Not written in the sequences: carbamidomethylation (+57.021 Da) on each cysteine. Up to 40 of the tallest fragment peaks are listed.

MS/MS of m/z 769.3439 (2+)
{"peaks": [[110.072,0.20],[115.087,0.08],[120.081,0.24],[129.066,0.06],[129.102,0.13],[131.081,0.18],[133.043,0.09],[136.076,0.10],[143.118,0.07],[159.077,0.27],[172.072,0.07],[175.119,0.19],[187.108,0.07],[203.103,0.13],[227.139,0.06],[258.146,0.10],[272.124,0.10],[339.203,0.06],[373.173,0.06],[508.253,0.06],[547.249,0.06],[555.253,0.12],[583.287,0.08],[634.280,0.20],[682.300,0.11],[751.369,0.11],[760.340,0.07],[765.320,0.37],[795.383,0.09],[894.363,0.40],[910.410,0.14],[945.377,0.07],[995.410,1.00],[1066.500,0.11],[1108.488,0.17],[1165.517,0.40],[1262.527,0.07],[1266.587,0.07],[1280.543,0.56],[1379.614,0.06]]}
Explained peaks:
  175.119 y1
  547.249 y4
  634.280 y5
  765.320 y6
  894.363 y7
  995.410 y8
  1108.488 y9
  1165.517 y10
  1280.543 y11
  1379.614 y12
  159.077 b2
  258.146 b3
  373.173 b4
  1262.527 y11-H2O
  131.081 a2
  760.340 p-H2O++
  272.124 int(VDG)
First choice: SAVDGLTEMSENER
Match confidence: firm
Mods: none
Formula: C60H100N18O27S
Monoisotopic mass: 1536.6726 Da
Precursor mass error: +0.4 ppm
Backbone bonds with an ion: 10 of 13
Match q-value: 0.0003
Order not shown by the fragments: S1-A2, E11-E13

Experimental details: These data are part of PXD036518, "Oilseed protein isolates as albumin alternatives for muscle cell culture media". Recorded for this sample: organism: Brassica napus; material: rapeseed protein isolate; extract: alkaline extraction, acid precipitation, soluble at pH 7.2, ultrafiltration 3 kDa. Enzyme used for proteolysis: trypsin. Instrument: Orbitrap Exploris 480; fragmentation: HCD.